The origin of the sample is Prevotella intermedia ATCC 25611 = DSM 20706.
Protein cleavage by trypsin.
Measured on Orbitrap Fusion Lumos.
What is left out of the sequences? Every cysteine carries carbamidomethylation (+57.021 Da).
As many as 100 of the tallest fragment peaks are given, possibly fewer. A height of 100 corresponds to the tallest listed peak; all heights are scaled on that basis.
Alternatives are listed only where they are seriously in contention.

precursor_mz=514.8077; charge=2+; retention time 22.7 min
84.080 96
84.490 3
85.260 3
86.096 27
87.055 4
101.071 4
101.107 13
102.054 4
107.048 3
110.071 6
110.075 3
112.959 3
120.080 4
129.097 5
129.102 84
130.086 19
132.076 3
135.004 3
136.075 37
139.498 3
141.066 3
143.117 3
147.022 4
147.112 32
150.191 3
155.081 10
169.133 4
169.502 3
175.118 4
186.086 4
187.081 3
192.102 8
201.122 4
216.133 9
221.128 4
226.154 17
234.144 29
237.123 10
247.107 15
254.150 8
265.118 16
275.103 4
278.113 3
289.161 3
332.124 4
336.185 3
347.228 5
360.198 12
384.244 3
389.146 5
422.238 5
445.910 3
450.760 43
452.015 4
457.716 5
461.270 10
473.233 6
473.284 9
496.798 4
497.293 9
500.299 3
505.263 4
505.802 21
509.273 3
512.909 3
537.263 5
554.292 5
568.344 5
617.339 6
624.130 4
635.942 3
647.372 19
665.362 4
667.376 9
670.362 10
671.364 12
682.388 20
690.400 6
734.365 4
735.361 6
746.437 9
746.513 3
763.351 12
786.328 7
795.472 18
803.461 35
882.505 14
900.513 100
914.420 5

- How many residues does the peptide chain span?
  Residues: 10.

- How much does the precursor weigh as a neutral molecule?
  Computed: 1027.601 Da. Method: (m/z − 1.00728) × 2.

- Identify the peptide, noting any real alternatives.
  KPGVSVNLSK
P(correct): 0.99

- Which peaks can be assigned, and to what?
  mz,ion
147.112,y1
234.144,y2
347.228,y3
461.270,y4
647.372,y6
746.437,y7
803.461,y8
900.513,y9
450.760,y9(2+)
226.154,b2
568.344,b6
682.388,b7
795.472,b8
882.505,b9
129.102,y1-H2O
130.086,y1-NH3
216.133,y2-H2O
665.362,b7-NH3
101.107,a1
505.802,prec-H2O(2+)
155.081,internal PG
201.122,internal LS
254.150,internal PGV
554.292,internal PGVSVN
84.080,Imm-K-NH3
86.096,Imm-L/I
87.055,Imm-N

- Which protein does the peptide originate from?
  Outer membrane protein beta-barrel domain-containing protein (CUB97_03415, A0A2M8M872), residues 130 to 139 (not unique: other genes encoding it, 3).